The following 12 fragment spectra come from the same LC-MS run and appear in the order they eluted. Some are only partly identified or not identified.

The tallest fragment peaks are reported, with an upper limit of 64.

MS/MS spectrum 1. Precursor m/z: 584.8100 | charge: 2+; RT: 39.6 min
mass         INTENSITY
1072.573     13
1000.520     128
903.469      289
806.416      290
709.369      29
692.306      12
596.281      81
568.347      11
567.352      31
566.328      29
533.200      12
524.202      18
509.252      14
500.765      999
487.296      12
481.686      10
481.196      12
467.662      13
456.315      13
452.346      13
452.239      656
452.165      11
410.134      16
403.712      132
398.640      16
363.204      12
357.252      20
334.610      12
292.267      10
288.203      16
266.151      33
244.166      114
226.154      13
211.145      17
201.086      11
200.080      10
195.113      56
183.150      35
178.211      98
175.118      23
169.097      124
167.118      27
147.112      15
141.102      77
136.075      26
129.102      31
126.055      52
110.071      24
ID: PAPPPISGGGYR
Confidence in the match: very strong
Runners-up: none close
PTMs: none | Mass error: +1.5 ppm | Residues whose order the peaks leave open: P1-A2, G8-Y11
Fragment annotation: {"imm(Y)": 136.075, "a2": 141.102, "int PP-CO": 167.118, "b2": 169.097, "y1": 175.118, "int PI-CO": 183.150, "int PP": 195.113, "int PI": 211.145, "b3": 266.151, "b4": 363.204, "y8(2+)": 403.712, "y9(2+)": 452.239, "y10(2+)": 500.765, "y5": 509.252, "y6": 596.281, "y7": 709.369, "y8": 806.416, "y9": 903.469, "y10": 1000.520}

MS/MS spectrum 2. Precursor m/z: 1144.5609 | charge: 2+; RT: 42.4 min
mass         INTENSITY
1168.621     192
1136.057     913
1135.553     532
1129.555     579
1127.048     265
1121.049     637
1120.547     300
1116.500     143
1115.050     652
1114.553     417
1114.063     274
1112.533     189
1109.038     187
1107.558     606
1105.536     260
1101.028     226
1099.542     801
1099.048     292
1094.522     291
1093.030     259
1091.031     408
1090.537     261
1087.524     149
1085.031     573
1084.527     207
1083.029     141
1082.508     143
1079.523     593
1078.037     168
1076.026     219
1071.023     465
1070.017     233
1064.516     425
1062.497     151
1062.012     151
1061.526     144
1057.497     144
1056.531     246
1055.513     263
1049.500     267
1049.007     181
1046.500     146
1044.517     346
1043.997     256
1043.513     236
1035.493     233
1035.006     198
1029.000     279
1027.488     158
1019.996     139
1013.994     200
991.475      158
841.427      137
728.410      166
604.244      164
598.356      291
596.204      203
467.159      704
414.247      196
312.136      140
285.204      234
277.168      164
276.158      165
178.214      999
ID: KREEAPSLRPAPPPISGGGYR plus an iron(III) ion in place of three protons (+52.911 Da), site not determined
Confidence in the match: weak
Runners-up: none close
Fragment annotation: {"b2": 285.204, "b3": 467.159, "b4": 596.204, "b20-NH3(2+)": 1049.007, "b20-NH3(2+) iso1": 1049.500, "b20(2+)": 1057.497, "parent-H2O(2+)": 1135.553, "parent-NH3(2+)": 1136.057, "y12": 1168.621}

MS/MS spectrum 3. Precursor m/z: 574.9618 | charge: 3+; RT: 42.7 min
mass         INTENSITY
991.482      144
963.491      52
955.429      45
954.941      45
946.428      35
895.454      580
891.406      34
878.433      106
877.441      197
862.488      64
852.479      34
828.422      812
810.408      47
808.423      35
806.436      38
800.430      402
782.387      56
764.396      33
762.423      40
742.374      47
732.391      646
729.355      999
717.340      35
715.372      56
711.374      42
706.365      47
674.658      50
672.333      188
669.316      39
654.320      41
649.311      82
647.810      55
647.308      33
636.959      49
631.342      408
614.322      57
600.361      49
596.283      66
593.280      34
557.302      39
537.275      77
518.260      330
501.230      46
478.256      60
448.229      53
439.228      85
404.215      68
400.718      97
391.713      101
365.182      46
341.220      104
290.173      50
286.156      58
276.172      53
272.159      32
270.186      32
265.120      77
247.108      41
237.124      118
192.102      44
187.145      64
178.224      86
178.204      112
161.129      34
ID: LRTEGDGVYTLNNE[Methyl]K
Confidence in the match: moderate
Runners-up: LRTEGDGVYTLNNEK[Methyl] (very weak)
The doubt is over which residue is modified.
Fragment annotation (top candidate): {"int YT-CO": 237.124, "int YT-H2O": 247.108, "int YT": 265.120, "y2-H2O": 272.159, "y2": 290.173, "b7(2+)": 365.182, "y3": 404.215, "y7-H2O(2+)": 439.228, "y7(2+)": 448.229, "y4-NH3": 501.230, "y4": 518.260, "b5": 557.302, "y5-NH3": 614.322, "y5": 631.342, "b6-H2O": 654.320, "b6": 672.333, "b7": 729.355, "y6": 732.391, "a8": 800.430, "b8-H2O": 810.408, "b8": 828.422, "y7-H2O": 877.441, "y7-NH3": 878.433, "y7": 895.454, "a9": 963.491, "b9": 991.482}

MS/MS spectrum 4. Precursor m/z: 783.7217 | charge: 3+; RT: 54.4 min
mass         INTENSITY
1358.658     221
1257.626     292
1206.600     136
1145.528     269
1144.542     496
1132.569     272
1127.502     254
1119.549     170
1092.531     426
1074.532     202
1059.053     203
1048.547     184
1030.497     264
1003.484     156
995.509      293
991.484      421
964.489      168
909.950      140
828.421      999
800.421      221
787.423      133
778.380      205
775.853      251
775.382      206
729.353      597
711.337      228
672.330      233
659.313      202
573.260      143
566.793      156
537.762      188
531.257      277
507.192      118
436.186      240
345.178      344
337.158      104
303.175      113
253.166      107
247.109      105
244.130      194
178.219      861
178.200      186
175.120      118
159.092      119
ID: LRTEGDGVYTLNNEKQWTN[Ammonia-loss]K
Confidence in the match: moderate
Runners-up: none close
Fragment annotation: {"imm(W)": 159.092, "y2": 244.130, "b2-NH3": 253.166, "y3": 345.178, "y4": 531.257, "b10-H2O(2+)": 537.762, "y5": 659.313, "b6": 672.330, "b7-H2O": 711.337, "b7": 729.353, "y6": 787.423, "a8": 800.421, "b8": 828.421, "b16(2+)": 909.950, "b9": 991.484, "y8": 1030.497, "b10-H2O": 1074.532, "b10": 1092.531, "y9-NH3": 1127.502, "y9": 1144.542, "y10": 1257.626, "y11": 1358.658}

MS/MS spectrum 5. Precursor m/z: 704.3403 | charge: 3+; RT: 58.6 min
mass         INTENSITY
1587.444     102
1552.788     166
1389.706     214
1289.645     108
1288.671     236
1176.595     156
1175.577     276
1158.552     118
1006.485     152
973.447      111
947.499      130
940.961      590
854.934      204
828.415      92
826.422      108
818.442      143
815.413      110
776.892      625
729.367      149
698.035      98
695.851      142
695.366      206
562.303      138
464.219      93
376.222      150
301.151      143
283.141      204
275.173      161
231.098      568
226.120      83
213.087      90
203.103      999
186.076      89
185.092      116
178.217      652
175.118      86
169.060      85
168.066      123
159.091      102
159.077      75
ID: no confident match

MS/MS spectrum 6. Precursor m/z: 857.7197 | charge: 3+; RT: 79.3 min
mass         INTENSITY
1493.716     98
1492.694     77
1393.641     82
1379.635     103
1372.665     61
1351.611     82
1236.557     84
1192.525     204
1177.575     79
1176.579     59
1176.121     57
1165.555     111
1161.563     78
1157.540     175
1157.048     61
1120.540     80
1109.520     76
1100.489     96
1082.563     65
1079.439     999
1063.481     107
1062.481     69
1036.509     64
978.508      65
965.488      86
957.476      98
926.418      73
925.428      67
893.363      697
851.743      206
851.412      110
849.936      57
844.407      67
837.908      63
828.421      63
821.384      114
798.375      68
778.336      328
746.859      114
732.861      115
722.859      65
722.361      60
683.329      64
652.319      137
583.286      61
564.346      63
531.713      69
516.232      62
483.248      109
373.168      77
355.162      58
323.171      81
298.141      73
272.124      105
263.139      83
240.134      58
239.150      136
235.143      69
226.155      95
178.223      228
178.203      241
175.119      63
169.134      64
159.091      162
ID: FGAKC[Carbamidomethyl]IAVGESDGSIWNPDGIDPK and a calcium ion in place of two protons (+37.947 Da), position not fixed by the fragments
Confidence in the match: weak
Runners-up: none close
Fragment annotation: {"imm(W)": 159.091, "y2-H2O": 226.155, "int VGES": 373.168, "y9-NH3(2+)": 531.713, "b15(2+)": 746.859, "y8": 893.363, "y9": 1079.439, "b11": 1120.540, "y10": 1192.525, "b15": 1492.694}

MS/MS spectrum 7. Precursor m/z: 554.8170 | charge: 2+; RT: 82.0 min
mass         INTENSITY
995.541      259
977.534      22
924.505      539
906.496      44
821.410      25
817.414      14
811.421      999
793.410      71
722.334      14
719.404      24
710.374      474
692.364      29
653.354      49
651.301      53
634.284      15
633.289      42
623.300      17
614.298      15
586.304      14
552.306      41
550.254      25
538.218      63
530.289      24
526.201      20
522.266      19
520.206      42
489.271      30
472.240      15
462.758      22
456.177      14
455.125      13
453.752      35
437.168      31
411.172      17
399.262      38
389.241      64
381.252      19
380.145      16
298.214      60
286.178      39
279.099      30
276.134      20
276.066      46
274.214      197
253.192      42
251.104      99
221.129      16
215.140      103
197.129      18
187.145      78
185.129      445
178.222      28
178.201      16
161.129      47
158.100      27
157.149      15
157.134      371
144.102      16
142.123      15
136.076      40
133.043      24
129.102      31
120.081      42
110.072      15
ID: no peptide assigned

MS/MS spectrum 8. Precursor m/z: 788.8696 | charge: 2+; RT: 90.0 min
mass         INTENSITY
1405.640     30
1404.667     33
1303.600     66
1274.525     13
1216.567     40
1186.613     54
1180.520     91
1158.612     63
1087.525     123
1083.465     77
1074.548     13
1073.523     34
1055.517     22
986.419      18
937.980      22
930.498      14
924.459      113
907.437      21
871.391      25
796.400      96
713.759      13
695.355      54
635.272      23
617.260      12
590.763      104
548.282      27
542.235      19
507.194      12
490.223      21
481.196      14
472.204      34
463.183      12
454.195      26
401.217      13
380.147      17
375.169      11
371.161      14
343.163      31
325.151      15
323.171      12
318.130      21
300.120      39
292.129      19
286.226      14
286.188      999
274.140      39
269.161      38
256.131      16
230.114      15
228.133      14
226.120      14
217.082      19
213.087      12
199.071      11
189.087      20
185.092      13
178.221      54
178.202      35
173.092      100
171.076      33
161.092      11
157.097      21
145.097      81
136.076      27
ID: TATSEYQTFFDPR[Methyl]
Confidence in the match: strong
Runners-up: none close
PTMs: methylation on R13 | Mass error: +2.6 ppm | Residues whose order the peaks leave open: T1-A2, P12-R13
Fragment annotation: {"imm(Y)": 136.076, "a2": 145.097, "int TS-CO": 161.092, "int TS-H2O": 171.076, "b2": 173.092, "int DP-CO": 185.092, "int TS": 189.087, "int SE-H2O": 199.071, "int DP": 213.087, "int SE": 217.082, "int QT": 230.114, "b3-H2O": 256.131, "y2-NH3": 269.161, "b3": 274.140, "y2": 286.188, "int YQ": 292.129, "int TSE-H2O": 300.120, "int TSE": 318.130, "b4-H2O": 343.163, "int SEY": 380.147, "y3": 401.217, "b5-H2O": 472.204, "int TSEY": 481.196, "b5": 490.223, "y4": 548.282, "b6-H2O": 635.272, "y5": 695.355, "y6": 796.400, "y7-NH3": 907.437, "y7": 924.459, "y8": 1087.525, "y9": 1216.567, "b11-NH3": 1274.525, "y10": 1303.600, "y11": 1404.667}

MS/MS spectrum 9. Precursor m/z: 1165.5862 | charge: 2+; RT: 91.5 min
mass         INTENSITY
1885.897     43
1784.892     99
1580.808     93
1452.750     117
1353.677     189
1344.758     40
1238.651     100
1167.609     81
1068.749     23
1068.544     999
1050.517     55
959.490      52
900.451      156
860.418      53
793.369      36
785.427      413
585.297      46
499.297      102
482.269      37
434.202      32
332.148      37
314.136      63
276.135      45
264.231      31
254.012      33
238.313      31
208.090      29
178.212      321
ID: TETITGFQVDAVPAN[Deamidated]GQTPVQR
Confidence in the match: very strong
Runners-up: none close
PTMs: deamidation on N15 | Mass error: +1.2 ppm | From protein: Fibronectin (FN1, G7N8U7) | Residues whose order the peaks leave open: T1-T3, I4-T5, G6-F7, P13-A14, G16-T18, P19-R22
Fragment annotation: {"int FQ": 276.135, "b3-H2O": 314.136, "b3": 332.148, "int TGFQ": 434.202, "y4-NH3": 482.269, "y4": 499.297, "b6-H2O": 585.297, "y7": 785.427, "b8-H2O": 860.418, "y8": 900.451, "b9-H2O": 959.490, "y10": 1068.544, "y11": 1167.609, "y12": 1238.651, "y13": 1353.677, "y14": 1452.750, "y15": 1580.808, "y17": 1784.892}

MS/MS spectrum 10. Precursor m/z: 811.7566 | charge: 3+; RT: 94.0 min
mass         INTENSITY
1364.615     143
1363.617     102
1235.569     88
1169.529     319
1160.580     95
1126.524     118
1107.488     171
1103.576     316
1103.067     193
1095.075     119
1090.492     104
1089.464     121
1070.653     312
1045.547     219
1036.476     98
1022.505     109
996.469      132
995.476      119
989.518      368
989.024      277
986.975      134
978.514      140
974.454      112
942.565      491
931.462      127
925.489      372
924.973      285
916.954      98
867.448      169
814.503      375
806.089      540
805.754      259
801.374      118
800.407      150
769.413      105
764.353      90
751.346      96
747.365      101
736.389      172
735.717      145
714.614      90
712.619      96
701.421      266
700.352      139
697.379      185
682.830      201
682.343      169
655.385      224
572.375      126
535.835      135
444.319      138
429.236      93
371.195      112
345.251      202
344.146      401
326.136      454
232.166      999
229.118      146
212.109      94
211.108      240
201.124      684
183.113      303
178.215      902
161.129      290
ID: none found

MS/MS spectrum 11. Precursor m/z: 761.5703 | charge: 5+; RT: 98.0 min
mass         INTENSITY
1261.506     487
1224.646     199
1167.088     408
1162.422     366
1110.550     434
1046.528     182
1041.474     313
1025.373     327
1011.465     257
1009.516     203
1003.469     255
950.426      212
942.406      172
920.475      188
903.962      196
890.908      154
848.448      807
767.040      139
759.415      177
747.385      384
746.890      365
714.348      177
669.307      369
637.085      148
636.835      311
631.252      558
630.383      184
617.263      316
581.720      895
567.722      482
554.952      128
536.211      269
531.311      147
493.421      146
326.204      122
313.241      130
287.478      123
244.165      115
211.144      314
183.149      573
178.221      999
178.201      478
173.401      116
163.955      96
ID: C[Pyro-carbamidomethyl]SFTKEEC[Carbamidomethyl]HVPILEANVDAKPEKESYEVGDVLK
Confidence in the match: very weak
Runners-up: none close
Fragment annotation: {"int PI-CO": 183.149, "int PI": 211.144, "y5": 531.311, "b9(2+)": 581.720, "y6": 630.383, "b10(2+)": 631.252, "y13(2+)": 746.890, "y13(2+) iso1": 747.385, "y7": 759.415, "y23(3+)": 848.448, "y16(2+)": 903.962, "y9": 1009.516, "b8": 1025.373, "y20(2+)": 1110.550, "b9": 1162.422, "y21(2+)": 1167.088, "b10": 1261.506}

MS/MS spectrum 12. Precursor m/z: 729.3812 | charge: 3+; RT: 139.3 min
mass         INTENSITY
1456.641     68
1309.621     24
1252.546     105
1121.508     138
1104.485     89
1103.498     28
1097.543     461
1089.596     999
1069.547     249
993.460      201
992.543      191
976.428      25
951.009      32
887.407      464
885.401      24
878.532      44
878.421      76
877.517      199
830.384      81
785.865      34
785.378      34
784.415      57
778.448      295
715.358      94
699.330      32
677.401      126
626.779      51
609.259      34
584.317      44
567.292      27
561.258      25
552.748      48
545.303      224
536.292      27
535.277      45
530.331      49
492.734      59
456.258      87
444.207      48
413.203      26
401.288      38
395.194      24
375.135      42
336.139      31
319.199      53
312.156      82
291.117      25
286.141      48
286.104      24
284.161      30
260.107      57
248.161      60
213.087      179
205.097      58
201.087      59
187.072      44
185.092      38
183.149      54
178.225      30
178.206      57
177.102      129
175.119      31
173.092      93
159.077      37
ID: DAVLRC[Carbamidomethyl]DGPIPDVTFELLR
Confidence in the match: moderate
Runners-up: none close
Fragment annotation: {"a2": 159.077, "y1": 175.119, "int PD-CO": 185.092, "b2": 187.072, "int PD": 213.087, "b3": 286.141, "int PDV": 312.156, "y3": 401.288, "int PDVT": 413.203, "b8(2+)": 444.207, "b9(2+)": 492.734, "y4": 530.331, "y9-H2O(2+)": 536.292, "y9(2+)": 545.303, "y5": 677.401, "b6": 715.358, "y6": 778.448, "b7": 830.384, "y7": 877.517, "b8": 887.407, "y16(2+)": 951.009, "y8": 992.543, "a10": 1069.547, "y9": 1089.596, "b10": 1097.543, "b12": 1309.621}

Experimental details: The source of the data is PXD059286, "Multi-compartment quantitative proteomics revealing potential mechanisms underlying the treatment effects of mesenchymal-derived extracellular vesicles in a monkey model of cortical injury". Species of origin: Macaca mulatta. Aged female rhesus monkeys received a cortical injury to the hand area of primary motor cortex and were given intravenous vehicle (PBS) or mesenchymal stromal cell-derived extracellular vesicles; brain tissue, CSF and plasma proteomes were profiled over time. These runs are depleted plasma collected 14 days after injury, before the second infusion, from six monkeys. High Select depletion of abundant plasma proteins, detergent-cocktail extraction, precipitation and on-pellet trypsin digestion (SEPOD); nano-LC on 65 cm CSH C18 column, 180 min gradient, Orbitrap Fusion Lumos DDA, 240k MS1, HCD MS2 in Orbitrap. Sample conditions: material: depleted plasma; health: cortical injury of primary motor cortex; time: 14 days after injury (before second infusion). The proteins underwent trypsin digestion. The measurements used Orbitrap Fusion Lumos as the mass spectrometer and HCD for fragmentation.